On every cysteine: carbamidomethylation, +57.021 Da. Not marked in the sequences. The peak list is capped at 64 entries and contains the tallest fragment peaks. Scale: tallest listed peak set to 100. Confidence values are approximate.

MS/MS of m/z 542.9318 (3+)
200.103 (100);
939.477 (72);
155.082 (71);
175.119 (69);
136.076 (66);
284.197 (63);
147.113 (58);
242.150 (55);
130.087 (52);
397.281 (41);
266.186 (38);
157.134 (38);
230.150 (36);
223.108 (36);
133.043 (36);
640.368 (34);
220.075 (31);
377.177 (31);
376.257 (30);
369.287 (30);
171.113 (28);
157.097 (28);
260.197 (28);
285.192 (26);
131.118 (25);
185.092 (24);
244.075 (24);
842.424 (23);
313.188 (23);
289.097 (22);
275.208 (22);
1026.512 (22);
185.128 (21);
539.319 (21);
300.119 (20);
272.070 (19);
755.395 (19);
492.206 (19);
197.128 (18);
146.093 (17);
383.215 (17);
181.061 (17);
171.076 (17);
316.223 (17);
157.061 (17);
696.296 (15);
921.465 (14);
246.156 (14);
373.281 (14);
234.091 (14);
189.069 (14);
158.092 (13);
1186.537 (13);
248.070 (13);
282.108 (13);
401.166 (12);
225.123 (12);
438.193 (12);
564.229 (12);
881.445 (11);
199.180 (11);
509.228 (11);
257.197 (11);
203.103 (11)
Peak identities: 147.113 -> y1, 275.208 -> y2, 376.257 -> y3, 539.319 -> y4, 640.368 -> y5, 755.395 -> y6, 842.424 -> y7, 939.477 -> y8, 1026.512 -> y9, 1186.537 -> y10, 200.103 -> b3, 313.188 -> b4, 130.087 -> y1-NH3, 257.197 -> y2-H2O, 921.465 -> y8-H2O, 285.192 -> a4, 242.150 -> int(GAL), 282.108 -> int(PSD-H2O), 300.119 -> int(PSD), 401.166 -> int(PSDT), 564.229 -> int(PSDTY), 133.043 -> C(cam) immonium, 136.076 -> Y immonium
Leading candidate: AGALQCSPSDTYTKK
Estimated confidence: confident
Modified residues: only the fixed ones | Molecular formula: C68H111N19O25S | Precursor error: +1.0 ppm | Intensity explained: 43% | Backbone bonds with an ion: 12 of 14 | Organism: Equus caballus | Order taken from the database: A1-A3

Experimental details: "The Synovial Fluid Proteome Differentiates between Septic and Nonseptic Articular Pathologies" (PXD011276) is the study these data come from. organism=Equus caballus. Recorded for this sample: material: synovial fluid; health: healthy; collection: post mortem, abattoir; extract: ProteoMiner low-abundance protein enrichment, on-bead tryptic digest. The peptides come from proteins digested with trypsin. Data acquired on Q Exactive.